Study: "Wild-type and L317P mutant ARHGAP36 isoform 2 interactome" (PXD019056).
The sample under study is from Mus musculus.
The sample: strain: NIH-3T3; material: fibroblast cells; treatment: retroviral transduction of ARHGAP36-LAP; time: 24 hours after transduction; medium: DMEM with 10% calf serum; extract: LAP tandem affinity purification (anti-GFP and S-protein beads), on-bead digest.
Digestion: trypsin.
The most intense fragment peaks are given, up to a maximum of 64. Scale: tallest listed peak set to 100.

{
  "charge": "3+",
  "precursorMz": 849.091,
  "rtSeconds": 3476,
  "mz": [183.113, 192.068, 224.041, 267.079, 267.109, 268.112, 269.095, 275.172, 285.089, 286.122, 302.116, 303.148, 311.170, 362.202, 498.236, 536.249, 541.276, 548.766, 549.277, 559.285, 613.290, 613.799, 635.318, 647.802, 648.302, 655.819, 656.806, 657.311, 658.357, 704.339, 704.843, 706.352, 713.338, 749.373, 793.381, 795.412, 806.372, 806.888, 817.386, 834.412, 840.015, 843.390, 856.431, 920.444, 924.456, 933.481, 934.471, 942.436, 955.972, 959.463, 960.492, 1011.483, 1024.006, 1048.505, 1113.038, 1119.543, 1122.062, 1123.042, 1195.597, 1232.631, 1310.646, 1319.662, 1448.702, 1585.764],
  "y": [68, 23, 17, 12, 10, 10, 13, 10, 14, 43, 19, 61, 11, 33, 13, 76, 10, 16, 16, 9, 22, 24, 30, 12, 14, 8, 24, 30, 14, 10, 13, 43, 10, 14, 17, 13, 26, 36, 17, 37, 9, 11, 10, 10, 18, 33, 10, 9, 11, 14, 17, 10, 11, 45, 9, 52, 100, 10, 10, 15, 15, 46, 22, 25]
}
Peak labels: 275.172 y2 +QK; 362.202 y3 +S; 536.249 y4 +C(pam); 635.318 y5 +V; 706.352 y6 +A; 834.412 y7 +Q; 933.481 y8 +V; 1048.505 y9 +D; 1119.543 y10 +A; 1232.631 y11 +L; 1319.662 y12 +S; 1448.702 y13 +E; 1585.764 y14 +H; 793.381 y14^2; 1024.006 y18^2; 1122.062 y20^2 +PV; 303.148 b2 +C(pam)K; 960.492 b8; 549.277 b9^2 +H; 613.799 b10^2 +E; 657.311 b11^2 +S; 749.373 b13^2 +LA; 806.888 b14^2 +D; 856.431 b15^2 +V; 920.444 b16^2 +Q; 955.972 b17^2 +A; 817.386 y7-NH3; 1113.038 y20-H2O^2; 286.122 b2-NH3; 648.302 b11-H2O^2; 704.843 b12-H2O^2; 267.109 int. HE; 311.170 int. PVN; 559.285 int. PVNTF; 658.357 int. PVNTFV
Sequence: C(pam)KPVNTFVHESLADVQAVC(pam)SQK (prob. 0.99)
PTMs: propionamide on C1 and propionamide on C19 | Formula: C109H177N31O35S2 | Calculated monoisotopic mass: 2544.2465 Da | Intensity explained: 68% | Bonds covered: 15 of 21 | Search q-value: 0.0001 | Protein: Ribonuclease pancreatic (RNASE1, P61823) | Residues: 66-87